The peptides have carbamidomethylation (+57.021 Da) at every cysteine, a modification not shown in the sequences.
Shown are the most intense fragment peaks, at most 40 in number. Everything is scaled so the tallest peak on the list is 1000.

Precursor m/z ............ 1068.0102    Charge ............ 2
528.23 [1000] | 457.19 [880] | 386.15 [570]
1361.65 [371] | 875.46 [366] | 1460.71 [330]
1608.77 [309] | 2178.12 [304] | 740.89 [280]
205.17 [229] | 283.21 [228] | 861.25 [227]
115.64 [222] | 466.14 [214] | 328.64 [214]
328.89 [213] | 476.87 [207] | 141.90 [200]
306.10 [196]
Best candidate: [Formyl]-EDLAAFVEELDKVESQER
Estimated confidence: 0.40
Close rivals: another sequence or form (confidence 0.60)
Matched peaks: 386.15 -> b3, 457.19 -> b4, 528.23 -> b5, 875.46 -> y7, 1361.65 -> y11, 1460.71 -> y12

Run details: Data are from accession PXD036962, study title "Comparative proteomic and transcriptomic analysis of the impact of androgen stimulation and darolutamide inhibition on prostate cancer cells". The sample material stems from Homo sapiens. The peptides result from digestion with trypsin. These are HCD spectra acquired on Q Exactive Plus.